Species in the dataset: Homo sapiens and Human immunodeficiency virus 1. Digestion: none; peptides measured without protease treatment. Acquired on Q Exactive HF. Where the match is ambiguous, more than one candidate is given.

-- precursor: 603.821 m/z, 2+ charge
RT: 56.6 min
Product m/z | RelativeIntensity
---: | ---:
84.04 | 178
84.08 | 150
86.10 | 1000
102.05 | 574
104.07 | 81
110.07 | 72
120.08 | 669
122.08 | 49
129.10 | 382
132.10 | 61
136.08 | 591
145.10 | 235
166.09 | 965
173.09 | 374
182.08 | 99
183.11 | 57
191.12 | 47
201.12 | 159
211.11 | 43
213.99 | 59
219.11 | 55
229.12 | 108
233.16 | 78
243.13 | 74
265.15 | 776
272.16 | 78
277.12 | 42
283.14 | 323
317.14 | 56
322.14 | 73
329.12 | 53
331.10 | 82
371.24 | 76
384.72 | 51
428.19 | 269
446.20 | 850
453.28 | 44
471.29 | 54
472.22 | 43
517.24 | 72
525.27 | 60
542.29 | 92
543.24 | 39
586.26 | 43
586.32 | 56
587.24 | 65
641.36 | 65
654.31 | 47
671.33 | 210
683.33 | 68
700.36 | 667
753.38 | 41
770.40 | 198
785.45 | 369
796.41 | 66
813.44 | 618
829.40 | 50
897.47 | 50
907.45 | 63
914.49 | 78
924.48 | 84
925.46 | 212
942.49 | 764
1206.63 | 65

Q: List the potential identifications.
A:
#1 TAVKADNIEVF: 0.99

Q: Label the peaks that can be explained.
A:
166.09 → y1
265.15 → y2
173.09 → b2
272.16 → b3
471.29 → b5
586.32 → b6
700.36 → b7
813.44 → b8
942.49 → b9
453.28 → b5-H2O
683.33 → b7-NH3
796.41 → b8-NH3
924.48 → b9-H2O
925.46 → b9-NH3
145.10 → a2
785.45 → a8
914.49 → a9
1206.63 → p
201.12 → internal-EV-CO
211.11 → internal-EV-H2O
229.12 → internal-EV
243.13 → internal-IE
84.04 → imm(E-H2O)
84.08 → imm(K-NH3)
86.10 → imm(L/I)
102.05 → imm(E)
120.08 → imm(F)

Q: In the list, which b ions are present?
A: b2, b3, b5, b6, b7, b8 and b9.

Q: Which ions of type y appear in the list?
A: y1 and y2.

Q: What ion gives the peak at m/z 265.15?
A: For m/z 265.15, the assignment is y2: the last 2 residues (VF), charge 1+.